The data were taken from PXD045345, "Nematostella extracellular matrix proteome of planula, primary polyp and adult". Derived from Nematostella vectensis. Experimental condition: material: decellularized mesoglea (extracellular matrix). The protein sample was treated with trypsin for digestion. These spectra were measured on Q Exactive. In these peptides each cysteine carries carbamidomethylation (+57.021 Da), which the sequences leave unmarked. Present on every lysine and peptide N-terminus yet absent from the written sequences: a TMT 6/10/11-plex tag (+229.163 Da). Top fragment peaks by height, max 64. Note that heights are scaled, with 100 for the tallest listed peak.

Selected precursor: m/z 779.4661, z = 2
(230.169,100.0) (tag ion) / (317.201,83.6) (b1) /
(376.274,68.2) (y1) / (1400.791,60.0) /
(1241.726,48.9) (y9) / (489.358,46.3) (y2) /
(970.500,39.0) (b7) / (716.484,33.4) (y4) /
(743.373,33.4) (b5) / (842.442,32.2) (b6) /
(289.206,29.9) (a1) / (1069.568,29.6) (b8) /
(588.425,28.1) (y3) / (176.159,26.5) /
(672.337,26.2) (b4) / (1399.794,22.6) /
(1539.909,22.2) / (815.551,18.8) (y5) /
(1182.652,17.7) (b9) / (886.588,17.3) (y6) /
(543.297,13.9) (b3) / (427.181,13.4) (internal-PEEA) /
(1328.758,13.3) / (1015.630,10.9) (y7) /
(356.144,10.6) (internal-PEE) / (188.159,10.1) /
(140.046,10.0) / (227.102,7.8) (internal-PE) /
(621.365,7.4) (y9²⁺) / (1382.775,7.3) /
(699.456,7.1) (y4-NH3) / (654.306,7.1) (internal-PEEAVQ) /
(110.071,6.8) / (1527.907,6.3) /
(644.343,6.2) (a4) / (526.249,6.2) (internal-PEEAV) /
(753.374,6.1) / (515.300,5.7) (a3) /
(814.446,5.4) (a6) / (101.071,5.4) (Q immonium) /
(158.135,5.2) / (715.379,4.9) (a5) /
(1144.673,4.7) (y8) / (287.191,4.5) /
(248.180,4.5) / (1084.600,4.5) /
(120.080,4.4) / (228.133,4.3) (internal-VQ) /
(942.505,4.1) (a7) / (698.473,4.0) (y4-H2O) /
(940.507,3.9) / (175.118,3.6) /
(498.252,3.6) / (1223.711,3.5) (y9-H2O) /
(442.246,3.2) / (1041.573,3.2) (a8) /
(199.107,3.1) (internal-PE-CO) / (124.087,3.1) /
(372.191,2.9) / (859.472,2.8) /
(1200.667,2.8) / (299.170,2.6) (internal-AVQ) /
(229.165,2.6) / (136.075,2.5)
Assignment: SPEEAVQVIK
Estimated confidence: confident
Mods: only the fixed ones
Formula: C64[13C]8H122N14[15N]2O21
Monoisotopic mass: 1556.9180 Da
Mass error: -0.2 ppm
Explained intensity: 76%
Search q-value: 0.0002
Protein: Uncharacterized protein (NEMVEDRAFT_v1g237598, A7SYK6)
Location: 61-70
Species: Nematostella vectensis
Observed mass: 1556.918 Da